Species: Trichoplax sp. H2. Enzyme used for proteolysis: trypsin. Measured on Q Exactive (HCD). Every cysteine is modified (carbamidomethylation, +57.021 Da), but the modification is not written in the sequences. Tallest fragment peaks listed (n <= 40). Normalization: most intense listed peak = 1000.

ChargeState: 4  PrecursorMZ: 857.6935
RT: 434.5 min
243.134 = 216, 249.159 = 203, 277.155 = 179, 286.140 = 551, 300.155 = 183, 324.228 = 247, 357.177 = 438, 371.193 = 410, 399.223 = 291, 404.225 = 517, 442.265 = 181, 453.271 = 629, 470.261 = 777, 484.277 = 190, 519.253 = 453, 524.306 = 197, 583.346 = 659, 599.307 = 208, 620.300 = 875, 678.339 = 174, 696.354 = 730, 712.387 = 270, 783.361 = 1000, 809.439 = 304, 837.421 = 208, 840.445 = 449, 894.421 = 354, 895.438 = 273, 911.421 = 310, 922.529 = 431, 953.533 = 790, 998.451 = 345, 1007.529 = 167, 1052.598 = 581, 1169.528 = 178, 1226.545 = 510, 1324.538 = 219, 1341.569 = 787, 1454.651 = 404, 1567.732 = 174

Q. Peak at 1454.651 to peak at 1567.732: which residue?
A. A difference of 113.081 is observed; it matches leucine or isoleucine (L/I), residue mass 113.084.

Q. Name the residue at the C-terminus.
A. Arginine, symbol R.

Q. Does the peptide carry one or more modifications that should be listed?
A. None.

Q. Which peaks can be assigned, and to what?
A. 783.361 -> y6, 620.300 -> y5, 953.533 -> b9, 1341.569 -> y12, 470.261 -> b5, 583.346 -> b6, 453.271 -> int(PLLE), 1052.598 -> b10, 286.140 -> b3, 404.225 -> y3, 1226.545 -> y11, 519.253 -> y4, 840.445 -> b8, 357.177 -> b4, 371.193 -> int(IEQ), 1454.651 -> y13, 998.451 -> y8, 911.421 -> y7, 399.223 -> int(VDAL), 712.387 -> b7, 324.228 -> int(PLL), 1324.538 -> y12-NH3, 243.134 -> int(IE), 524.306 -> int(PLLEA), 484.277 -> int(LIEQ), 300.155 -> int(DAL), 442.265 -> a5, 1169.528 -> y10, 1567.732 -> y14

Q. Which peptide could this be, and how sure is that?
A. AVDALIEQLVPLLEAGDIIIDGGNSQYTDTQR
Probability correct: 99%
Lower-ranked matches: none

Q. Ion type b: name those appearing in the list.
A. b3, b4, b5, b6, b7, b8, b9 and b10.

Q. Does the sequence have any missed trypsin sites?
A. The peptide contains none.

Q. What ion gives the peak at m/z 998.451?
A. You are looking at y8 at m/z 998.451, which corresponds to the last 8 residues (SQYTDTQR), charge 1+.